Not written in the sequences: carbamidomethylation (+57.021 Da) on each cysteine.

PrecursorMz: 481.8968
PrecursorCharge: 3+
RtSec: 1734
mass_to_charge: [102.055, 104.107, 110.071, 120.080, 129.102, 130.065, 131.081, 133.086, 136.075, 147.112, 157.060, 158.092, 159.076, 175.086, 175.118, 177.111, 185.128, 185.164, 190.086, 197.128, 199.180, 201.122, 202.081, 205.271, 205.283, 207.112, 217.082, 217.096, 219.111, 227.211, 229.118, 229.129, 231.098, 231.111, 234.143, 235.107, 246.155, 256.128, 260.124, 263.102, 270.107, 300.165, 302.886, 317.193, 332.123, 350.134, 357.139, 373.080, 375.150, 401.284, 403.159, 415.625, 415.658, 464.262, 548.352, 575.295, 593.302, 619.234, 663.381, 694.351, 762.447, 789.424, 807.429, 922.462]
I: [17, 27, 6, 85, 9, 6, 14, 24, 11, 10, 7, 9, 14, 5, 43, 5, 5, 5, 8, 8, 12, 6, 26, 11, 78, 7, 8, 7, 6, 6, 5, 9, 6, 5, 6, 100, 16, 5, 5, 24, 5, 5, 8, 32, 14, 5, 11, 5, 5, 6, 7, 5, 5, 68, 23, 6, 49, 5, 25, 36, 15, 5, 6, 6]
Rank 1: DFSATDLTEFAAR
How sure: very high, 99%
Mods: none | Chemical formula: C63H94N16O23 | Theoretical neutral mass: 1442.6678 Da | Precursor error: +0.6 ppm | From protein: 3-ketoacyl-CoA thiolase, mitochondrial (Acaa2, Q8BWT1) | Location: 26-38 | Measured neutral mass: 1442.669 Da
Matched peaks:
* 175.118 = y1
* 246.155 = y2
* 317.193 = y3
* 464.262 = y4
* 593.302 = y5
* 694.351 = y6
* 807.429 = y7
* 922.462 = y8
* 263.102 = b2
* 350.134 = b3
* 158.092 = y1-NH3
* 229.129 = y2-NH3
* 300.165 = y3-NH3
* 575.295 = y5-H2O
* 789.424 = y7-H2O
* 332.123 = b3-H2O
* 403.159 = b4-H2O
* 619.234 = b6-H2O
* 235.107 = a2
* 131.081 = internal-SA-CO
* 159.076 = internal-SA
* 201.122 = internal-DL-CO
* 217.082 = internal-TD
* 219.111 = internal-FA
* 229.118 = internal-DL
* 231.098 = internal-TE
* 260.124 = internal-SAT
* 375.150 = internal-SATD
* 102.055 = immonium E
* 120.080 = immonium F

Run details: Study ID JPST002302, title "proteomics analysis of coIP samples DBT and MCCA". Sample: Mus musculus. Proteins were digested with trypsin. Instrument: Q Exactive; fragmentation: HCD.